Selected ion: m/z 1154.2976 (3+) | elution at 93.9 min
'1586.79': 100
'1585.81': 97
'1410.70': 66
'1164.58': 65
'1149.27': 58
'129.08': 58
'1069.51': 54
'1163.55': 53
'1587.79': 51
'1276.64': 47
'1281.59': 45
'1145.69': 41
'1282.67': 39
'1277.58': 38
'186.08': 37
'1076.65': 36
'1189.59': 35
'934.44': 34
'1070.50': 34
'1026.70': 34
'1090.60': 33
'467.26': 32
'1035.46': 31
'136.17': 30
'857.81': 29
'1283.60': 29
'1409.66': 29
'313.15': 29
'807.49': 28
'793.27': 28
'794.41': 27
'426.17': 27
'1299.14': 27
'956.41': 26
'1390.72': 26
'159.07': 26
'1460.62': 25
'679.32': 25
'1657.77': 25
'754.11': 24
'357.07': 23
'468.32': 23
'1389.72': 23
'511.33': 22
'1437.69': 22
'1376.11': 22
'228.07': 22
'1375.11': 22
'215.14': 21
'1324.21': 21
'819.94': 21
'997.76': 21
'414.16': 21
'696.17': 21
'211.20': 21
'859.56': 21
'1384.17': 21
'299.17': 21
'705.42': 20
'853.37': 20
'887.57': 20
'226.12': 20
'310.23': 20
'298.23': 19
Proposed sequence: NAIDWLSRLPDQPLAGKPVLIQTSSMGVIGGAR (99%)
Mods: none
Precursor mass error: +1.4 ppm
Matched intensity: 48%
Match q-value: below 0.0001
Ion assignments:
  159.07 immonium W
  186.08 b2
  228.07 y2-H2O
  299.17 b3
  414.16 b4
  705.42 b12^2
  754.11 b13^2
  793.27 y16^2
  857.81 y17^2
  934.44 y10
  956.41 b8
  1026.70 y21^2
  1035.46 y11
  1069.51 b9
  1070.50 b9 iso1
  1090.60 y22^2
  1163.55 y12
  1276.64 y13
  1277.58 y13 iso1
  1281.59 b11
  1282.67 b11 iso1
  1299.14 b24-NH3^2 or b24-H2O^2
  1375.11 y27^2
  1389.72 y14
  1409.66 b12
  1585.81 y16
  1586.79 y16 iso1

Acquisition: The peptides come from proteins digested with trypsin. MS instrument: Orbitrap Fusion | fragmentation: HCD. Fragment masses are of low resolution, good to about 0.5 m/z.